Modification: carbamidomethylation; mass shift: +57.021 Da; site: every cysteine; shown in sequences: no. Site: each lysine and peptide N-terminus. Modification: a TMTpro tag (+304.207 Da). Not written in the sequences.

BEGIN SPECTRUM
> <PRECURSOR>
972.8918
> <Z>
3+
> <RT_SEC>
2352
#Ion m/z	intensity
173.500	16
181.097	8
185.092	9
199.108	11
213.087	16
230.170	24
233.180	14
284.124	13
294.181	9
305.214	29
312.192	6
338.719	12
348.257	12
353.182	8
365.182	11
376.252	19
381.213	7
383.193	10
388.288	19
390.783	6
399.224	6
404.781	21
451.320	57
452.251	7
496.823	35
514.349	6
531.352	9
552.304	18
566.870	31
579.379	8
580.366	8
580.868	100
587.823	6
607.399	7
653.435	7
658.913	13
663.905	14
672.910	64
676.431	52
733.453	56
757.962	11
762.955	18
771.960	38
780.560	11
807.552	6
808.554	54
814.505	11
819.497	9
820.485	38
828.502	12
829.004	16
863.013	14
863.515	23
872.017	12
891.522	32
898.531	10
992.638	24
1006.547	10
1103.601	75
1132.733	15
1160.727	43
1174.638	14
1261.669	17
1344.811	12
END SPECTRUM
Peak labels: 451.320: y1 | 579.379: y2 | 676.431: y3 | 338.719: y3^2+ | 733.453: y4 | 820.485: y5 | 891.522: y6 | 1006.547: y7 | 1103.601: y8 | 552.304: y8^2+ | 1174.638: y9 | 587.823: y9^2+ | 1261.669: y10 | 376.252: b1 | 808.554: b2 | 404.781: b2^2+ | 992.638: b4 | 496.823: b4^2+ | 1160.727: b6 | 580.868: b6^2+ | 1344.811: b8 | 672.910: b8^2+ | 771.960: b10^2+ | 828.502: b11^2+ | 872.017: b12^2+ | 663.905: b8-H2O^2+ | 762.955: b10-H2O^2+ | 819.497: b11-H2O^2+ | 863.013: b12-H2O^2+ | 898.531: b13-H2O^2+ | 348.257: a1 | 780.560: a2 | 1132.733: a6 | 181.097: int. PT-H2O | 185.092: int. PS | 199.108: int. PT | 213.087: int. PD | 284.124: int. APD | 294.181: int. PTI-H2O | 312.192: int. PTI | 353.182: int. PSPA | 383.193: int. PSPT | 399.224: int. SPTI | 305.214: cleaved tag | 829.004: b11^2+ iso1 | 863.515: b12-H2O^2+ iso1
Assignment: AKPSPAPSPTISAPDASGPQK [high]
Formula: C111[13C]21H217N27[15N]6O39 | Precursor mass error: -0.1 ppm | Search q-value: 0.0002 | Residues the ladder does not order: P3-S4, P5-A6, P7-S8, P9-T10

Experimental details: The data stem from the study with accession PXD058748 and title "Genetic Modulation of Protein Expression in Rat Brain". The material is from Rattus norvegicus. Brain proteomes of two parental rat strains and 29 HXB/BXH recombinant inbred strains were profiled by TMT-based proteomics to map genetic regulation of protein expression. Runs are fractions of pooled TMT-labelled samples, so individual strains are mixed within each run. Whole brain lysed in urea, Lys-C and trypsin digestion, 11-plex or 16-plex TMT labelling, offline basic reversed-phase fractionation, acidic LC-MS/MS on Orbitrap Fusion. Experimental condition: material: whole brain. The proteins underwent trypsin digestion. Acquisition: HCD on Orbitrap Fusion.